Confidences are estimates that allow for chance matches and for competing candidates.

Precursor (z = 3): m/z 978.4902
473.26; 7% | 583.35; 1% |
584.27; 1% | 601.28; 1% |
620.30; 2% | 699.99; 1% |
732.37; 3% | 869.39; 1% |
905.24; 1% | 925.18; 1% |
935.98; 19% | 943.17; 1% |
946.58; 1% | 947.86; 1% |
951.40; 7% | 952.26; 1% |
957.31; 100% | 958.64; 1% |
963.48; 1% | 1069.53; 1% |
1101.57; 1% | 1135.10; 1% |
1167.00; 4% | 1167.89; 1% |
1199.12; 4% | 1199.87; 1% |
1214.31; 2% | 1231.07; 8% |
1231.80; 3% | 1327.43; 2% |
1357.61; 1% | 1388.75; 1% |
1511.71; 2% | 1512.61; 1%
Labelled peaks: b18++ = 1231.07, y2 = 473.26, b17++ = 1167.00, y4 = 732.37, y18++ = 1214.31, b11 = 1511.71, b3 = 620.30, b11 iso1 = 1512.61
Leading candidate: [TMT6plex]-NYISQYSEIAIQM[Oxidation]M[Oxidation]MHMQPK[TMT6plex]
Estimated probability: 30%
Not ruled out: [TMT6plex]-NYISQYSEIAIQM[Oxidation]MM[Oxidation]HMQPK[TMT6plex] (confidence 30%); [TMT6plex]-NYISQYSEIAIQMM[Oxidation]M[Oxidation]HMQPK[TMT6plex] (confidence 30%)
Precursor neutral mass: 2932.449 Da

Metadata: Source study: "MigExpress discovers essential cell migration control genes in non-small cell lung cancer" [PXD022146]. Material from Homo sapiens was analysed. Recorded for this sample: material: cultured cells (cell lysate); medium: RPMI with 10% FBS. Cleaved with trypsin. Instrument used: Orbitrap Fusion Lumos. Fragmentation used: CID. Fragment m/z values are accurate only to about 0.5.